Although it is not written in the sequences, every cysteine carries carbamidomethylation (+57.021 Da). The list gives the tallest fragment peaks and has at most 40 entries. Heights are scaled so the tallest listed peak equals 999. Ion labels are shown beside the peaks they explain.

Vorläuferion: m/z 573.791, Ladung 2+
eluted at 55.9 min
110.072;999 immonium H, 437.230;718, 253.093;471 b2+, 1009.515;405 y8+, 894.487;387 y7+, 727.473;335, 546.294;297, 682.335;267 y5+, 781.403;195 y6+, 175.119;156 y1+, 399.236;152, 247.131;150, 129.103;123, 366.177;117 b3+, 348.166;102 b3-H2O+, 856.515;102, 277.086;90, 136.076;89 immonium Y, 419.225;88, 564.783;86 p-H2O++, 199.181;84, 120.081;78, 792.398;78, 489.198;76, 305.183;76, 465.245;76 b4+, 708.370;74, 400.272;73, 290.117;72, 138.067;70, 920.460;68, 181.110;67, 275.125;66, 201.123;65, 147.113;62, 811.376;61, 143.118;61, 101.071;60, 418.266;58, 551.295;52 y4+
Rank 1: HDLVMNVYR
Chance of being right: 0.99
Other possibilities: nothing close
Molecular formula: C50H79N15O14S
Calculated monoisotopic mass: 1145.5652 Da
Cleavages seen: 6 of 8
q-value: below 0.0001
Protein match: Fatty acid synthase (Fasn, P19096)
Taxon: Mus musculus
Precursor neutral mass: 1145.567 Da
Order not fixed by the main ion series: N6-Y8
Probable second peptide in the scan: AAM[Oxidation]EPIVISAK, 2+, precursor 573.32. Ions: 147.113: y1+, 290.117: b3+, 305.183: y3+, 418.266: y4+, 727.473: y7+, 856.515: y8+

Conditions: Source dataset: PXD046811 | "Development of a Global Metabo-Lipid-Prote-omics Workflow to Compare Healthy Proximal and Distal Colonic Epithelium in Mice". organism=Mus musculus. Experimental condition: genotype: wild type; health: healthy. Digestion of the proteins employed trypsin. The measurements used Q Exactive HF-X as the mass spectrometer and HCD for fragmentation.